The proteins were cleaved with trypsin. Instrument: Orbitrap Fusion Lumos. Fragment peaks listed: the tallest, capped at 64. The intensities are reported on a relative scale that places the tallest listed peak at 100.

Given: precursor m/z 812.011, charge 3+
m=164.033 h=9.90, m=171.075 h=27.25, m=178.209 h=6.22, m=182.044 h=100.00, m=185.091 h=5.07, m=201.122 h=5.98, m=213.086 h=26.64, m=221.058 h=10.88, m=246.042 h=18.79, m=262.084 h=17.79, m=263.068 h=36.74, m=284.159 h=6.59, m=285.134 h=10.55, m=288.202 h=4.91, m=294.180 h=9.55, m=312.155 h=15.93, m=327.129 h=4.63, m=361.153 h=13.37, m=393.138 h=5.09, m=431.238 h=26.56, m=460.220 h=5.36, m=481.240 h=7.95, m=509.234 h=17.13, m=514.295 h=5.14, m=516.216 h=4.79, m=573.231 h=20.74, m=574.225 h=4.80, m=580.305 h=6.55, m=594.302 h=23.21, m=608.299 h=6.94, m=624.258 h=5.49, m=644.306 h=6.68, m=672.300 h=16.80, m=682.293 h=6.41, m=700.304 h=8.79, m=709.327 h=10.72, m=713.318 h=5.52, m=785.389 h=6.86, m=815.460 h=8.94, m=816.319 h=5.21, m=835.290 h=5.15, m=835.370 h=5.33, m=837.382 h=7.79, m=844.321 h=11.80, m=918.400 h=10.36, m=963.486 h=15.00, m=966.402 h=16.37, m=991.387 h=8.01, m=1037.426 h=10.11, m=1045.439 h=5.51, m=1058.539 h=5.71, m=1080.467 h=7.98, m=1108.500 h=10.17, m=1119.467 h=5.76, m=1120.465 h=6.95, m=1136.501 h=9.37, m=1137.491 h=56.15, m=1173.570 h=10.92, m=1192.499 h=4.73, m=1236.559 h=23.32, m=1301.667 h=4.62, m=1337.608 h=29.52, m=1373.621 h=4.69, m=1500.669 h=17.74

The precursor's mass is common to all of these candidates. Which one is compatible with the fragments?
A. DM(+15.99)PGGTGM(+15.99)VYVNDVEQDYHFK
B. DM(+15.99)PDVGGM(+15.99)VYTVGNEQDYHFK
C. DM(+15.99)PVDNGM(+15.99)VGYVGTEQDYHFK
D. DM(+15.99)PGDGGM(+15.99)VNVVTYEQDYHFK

B
Totals of matched b and y ions: 6 for A, 12 for B, 8 for C and 6 for D.

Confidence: high, 99%
Marked peaks:
- internal GGM(+15.99), 262.084
- b2, 263.068
- y2, 294.180
- internal PDV, 312.155
- internal VGGM(+15.99), 361.153
- y3, 431.238
- internal PDVGGM(+15.99), 573.231
- y4, 594.302
- b7-CH4SO, 624.258
- y5, 709.327
- b8, 835.290
- y6, 837.382
- y8, 1080.467
- y9-NH3, 1120.465
- y9, 1137.491
- y10, 1236.559
- y11, 1337.608
- y12, 1500.669